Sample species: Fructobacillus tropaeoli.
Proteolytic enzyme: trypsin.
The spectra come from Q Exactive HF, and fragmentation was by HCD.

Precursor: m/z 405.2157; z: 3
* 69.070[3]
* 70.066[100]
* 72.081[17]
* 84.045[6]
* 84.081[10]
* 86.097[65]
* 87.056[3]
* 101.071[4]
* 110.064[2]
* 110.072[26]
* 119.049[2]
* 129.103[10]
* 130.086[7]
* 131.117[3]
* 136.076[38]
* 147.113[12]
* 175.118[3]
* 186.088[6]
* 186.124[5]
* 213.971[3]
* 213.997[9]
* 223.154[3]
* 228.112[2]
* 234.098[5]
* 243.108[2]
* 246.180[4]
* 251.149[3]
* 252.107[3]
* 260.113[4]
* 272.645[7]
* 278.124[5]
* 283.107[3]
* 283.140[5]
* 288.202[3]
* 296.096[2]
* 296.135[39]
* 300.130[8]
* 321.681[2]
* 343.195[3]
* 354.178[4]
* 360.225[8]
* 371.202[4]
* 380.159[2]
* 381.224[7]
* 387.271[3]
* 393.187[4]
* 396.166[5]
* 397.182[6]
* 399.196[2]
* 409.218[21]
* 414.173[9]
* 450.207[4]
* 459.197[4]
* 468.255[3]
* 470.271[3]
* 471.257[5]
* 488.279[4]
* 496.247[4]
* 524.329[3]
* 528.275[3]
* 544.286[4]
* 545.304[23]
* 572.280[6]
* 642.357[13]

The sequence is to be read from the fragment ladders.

Precursor m/z 405.2157 at 3+ works out to 1212.625 Da neutral mass.

y series (read from the C-terminus; start 19.018, water plus a proton):
y1 147.113: +128.095 = K
y2 246.180: +99.067 = V
y3 360.225: +114.045 = N
y4 488.279: +128.054 = Q
y5 545.304: +57.025 = G
y6 642.357: +97.053 = P
Remaining mass between the last y ion and MH+: 571.28 = a stretch that the mass alone does not identify

b ions read from the N-terminal end; the starting point is a proton (1.007):
b? 296.135: +295.128 = a stretch that the mass alone does not identify
b? 409.218: +113.083 = L/I
b? 572.280: +163.062 = Y

Putting the steps together: [gap 295.128]LYPGQNVK. This is not a full sequence. L is written for L/I.

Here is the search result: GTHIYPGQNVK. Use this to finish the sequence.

The gap of 295.128 is GTH, calculated 295.128.
Total: 1212.625 Da calculated, 1212.625 Da from the precursor.

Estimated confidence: high
Matched peaks:
m/z 70.066: immonium P
m/z 86.097: immonium L/I
m/z 296.135: b3
m/z 136.076: immonium Y
m/z 110.072: immonium H
m/z 545.304: y5
m/z 409.218: b4
m/z 72.081: immonium V
m/z 642.357: y6
m/z 147.113: y1
m/z 129.103: y1-H2O
m/z 84.081: immonium K-NH3
m/z 300.130: GQN internal
m/z 360.225: y3
m/z 381.224: a4
m/z 130.086: y1-NH3
m/z 186.088: GQ internal
m/z 397.182: PGQN internal
m/z 572.280: b5
m/z 84.045: immonium Q-NH3
m/z 278.124: b3-H2O
m/z 471.257: y4-NH3
m/z 283.140: PGQ internal
m/z 101.071: immonium Q
m/z 246.180: y2
m/z 496.247: PGQNV internal
m/z 488.279: y4
m/z 544.286: a5
m/z 87.056: immonium N
m/z 223.154: HI-CO internal
m/z 528.275: y9++
m/z 343.195: y3-NH3
m/z 251.149: HI internal
m/z 470.271: y4-H2O
m/z 399.196: GQNV internal
m/z 321.681: y6++
m/z 243.108: QN internal